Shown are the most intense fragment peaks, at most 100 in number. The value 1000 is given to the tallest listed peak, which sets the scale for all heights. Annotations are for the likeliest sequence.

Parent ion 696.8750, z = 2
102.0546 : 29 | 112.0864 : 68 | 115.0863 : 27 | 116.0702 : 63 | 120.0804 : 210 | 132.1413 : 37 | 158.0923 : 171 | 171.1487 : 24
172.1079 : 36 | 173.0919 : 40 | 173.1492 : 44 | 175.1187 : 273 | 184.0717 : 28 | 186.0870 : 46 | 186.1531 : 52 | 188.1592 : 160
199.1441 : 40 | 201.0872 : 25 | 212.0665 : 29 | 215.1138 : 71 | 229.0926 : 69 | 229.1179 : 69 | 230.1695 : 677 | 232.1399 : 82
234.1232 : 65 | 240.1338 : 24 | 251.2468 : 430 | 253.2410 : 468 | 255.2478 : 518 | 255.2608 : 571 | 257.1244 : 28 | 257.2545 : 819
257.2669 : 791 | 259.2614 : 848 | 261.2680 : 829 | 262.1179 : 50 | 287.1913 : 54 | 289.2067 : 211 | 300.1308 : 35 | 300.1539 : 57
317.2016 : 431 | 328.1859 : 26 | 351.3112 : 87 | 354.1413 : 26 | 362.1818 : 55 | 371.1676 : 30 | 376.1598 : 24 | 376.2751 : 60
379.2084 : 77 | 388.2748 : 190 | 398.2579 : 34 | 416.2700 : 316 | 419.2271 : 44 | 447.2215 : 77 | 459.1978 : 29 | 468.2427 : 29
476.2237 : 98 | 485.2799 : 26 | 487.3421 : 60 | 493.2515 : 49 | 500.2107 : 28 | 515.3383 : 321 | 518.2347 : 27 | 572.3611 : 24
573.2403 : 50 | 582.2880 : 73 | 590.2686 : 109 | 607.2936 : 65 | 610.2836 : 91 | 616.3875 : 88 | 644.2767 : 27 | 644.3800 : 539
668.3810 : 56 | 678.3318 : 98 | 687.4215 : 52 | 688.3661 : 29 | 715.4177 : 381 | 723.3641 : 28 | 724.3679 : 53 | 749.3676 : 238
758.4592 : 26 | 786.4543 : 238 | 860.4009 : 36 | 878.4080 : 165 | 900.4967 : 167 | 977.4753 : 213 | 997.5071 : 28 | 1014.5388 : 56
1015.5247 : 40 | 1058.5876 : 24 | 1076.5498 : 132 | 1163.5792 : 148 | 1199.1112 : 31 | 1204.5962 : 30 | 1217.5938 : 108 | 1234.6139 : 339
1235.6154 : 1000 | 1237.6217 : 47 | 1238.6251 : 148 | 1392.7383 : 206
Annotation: y1 175.1187; y2 232.1399; y3 379.2084; y4 493.2515; y5 607.2936; y6 678.3318; y7 749.3676; y8 878.4080; y9 977.4753; y10 1076.5498; b1 317.2016; b2 416.2700; b3 515.3383; b4 644.3800; b5 715.4177; b6 786.4543; b7 900.4967; b8 1014.5388; y1-NH3 158.0923; y2-NH3 215.1138; y3-NH3 362.1818; y4-NH3 476.2237; y5-NH3 590.2686; y8-H2O 860.4009; b2-H2O 398.2579; b8-NH3 997.5071; a1 289.2067; a2 388.2748; a3 487.3421; a4 616.3875; a5 687.4215; a6 758.4592; parent-NH3(2+) 688.3661; parent 1392.7383; int. AAN 257.1244; int. ANN 300.1308; int. VEA 300.1539; int. VVE 328.1859; int. AANN 371.1676; int. NNF 376.1598; immonium E 102.0546; immonium R-NH3 112.0864; immonium F 120.0804; intact tag 230.1695
Interpretation: (tmt)-SVVEAANNFGR
Reliability: 99%
Modifications: a TMT 6/10/11-plex tag on the N-terminus; Elemental formula: C57[13C]4H98N17[15N]O19; Theoretical neutral mass: 1391.7360 Da; Mass error: -0.4 ppm; Protein: NAD(P) transhydrogenase, mitochondrial (MGAL_10B079845, A0A8B6HSX3); Location: 192-202; Precursor neutral mass: 1391.735 Da

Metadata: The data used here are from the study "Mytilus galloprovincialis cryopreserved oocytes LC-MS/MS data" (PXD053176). Sample source (organism): Mytilus galloprovincialis. Protease for the digest: trypsin. Measurements were performed with LTQ Orbitrap Elite as the instrument.